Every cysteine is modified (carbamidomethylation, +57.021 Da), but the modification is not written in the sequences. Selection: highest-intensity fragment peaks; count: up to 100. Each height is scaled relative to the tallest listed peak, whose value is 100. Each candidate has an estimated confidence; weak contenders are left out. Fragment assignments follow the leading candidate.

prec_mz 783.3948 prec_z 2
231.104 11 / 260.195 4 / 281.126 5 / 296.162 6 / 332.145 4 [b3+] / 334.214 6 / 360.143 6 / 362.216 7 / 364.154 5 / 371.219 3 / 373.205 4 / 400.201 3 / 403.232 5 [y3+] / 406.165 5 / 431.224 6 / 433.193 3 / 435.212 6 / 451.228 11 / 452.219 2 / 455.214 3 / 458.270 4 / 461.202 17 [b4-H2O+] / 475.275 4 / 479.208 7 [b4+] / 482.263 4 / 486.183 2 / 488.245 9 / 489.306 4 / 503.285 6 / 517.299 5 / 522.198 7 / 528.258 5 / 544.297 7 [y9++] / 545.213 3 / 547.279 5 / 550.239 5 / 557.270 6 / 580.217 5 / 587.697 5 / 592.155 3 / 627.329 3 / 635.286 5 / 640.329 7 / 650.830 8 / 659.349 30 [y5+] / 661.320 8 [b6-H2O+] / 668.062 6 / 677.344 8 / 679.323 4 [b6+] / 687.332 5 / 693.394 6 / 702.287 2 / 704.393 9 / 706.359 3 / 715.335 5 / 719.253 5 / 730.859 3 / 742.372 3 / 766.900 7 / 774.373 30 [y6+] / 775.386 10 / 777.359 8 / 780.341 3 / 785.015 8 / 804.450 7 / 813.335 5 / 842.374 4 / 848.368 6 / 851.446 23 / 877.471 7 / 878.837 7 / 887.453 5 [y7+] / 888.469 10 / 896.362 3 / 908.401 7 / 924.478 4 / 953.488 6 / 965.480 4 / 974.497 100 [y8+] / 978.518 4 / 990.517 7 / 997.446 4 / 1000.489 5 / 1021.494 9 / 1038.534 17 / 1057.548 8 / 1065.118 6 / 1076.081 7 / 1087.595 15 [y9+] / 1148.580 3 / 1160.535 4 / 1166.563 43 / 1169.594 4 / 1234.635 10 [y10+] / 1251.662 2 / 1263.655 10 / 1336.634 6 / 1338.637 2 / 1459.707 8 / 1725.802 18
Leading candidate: TETFISLDQQIDR (0.99)
Modifications: none
Share of listed intensity explained: 31%
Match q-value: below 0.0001
Observed mass: 1564.775 Da

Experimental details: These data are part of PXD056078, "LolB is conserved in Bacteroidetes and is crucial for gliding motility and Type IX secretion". Organism: Flavobacterium johnsoniae. Digestion of the proteins employed trypsin. Note that the instrument was timsTOF Pro.